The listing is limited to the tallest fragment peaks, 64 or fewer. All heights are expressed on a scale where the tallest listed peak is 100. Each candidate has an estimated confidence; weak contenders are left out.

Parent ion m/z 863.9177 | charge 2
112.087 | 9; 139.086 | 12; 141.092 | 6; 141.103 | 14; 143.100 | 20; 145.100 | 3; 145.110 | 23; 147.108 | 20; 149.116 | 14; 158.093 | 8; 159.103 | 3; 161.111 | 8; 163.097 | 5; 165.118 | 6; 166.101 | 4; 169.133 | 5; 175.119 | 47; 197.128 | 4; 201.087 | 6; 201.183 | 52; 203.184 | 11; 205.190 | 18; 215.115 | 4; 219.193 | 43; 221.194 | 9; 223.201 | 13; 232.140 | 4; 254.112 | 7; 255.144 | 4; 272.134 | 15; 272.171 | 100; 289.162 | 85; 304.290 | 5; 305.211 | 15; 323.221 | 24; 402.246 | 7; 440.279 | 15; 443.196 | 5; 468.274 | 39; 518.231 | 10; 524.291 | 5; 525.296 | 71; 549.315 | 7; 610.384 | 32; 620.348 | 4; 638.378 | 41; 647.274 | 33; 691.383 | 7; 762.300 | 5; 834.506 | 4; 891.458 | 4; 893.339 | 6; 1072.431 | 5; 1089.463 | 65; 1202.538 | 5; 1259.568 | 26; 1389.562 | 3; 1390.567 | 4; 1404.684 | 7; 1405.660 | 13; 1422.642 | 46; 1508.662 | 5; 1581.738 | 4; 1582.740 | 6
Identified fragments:
289.162	y2
525.296	b2
1089.463	y9
175.119	y1
638.378	b3
468.274	b1
647.274	y5
610.384	a3
1259.568	y11
440.279	a1
305.211	intact tag
272.134	y2-NH3
518.231	y4
112.087	imm(R-NH3)
158.093	y1-NH3
893.339	y7
1072.431	y9-NH3
443.196	PVMD internal
762.300	y6
1202.538	y10
169.133	PV-CO internal
197.128	PV internal
834.506	b5
Peptide matches:
1. [iTRAQ8plex]-YGIPVMDENDNR (confident)
Mods: an iTRAQ 8-plex tag on the N-terminus | Calculated mass: 1725.8299 Da | Precursor error: -5.2 ppm | Share of listed intensity explained: 49% | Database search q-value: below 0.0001 | From protein: Sidoreflexin (A0A3Q1GE95) | Location: 239-250 | Organism: Acanthochromis polyacanthus

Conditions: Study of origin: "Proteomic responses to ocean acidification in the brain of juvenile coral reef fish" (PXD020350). Sample: Acanthochromis polyacanthus. Conditions of this sample: material: whole brain; time: juvenile, 5 weeks old; extract: protein, tryptic peptides, SCX fractionated; mixed channels: control and elevated CO2 (short-term, long-term, inter-generational) for sensitive and tolerant parental phenotypes. The digest was prepared with trypsin. The mass spectrometer was Q Exactive HF.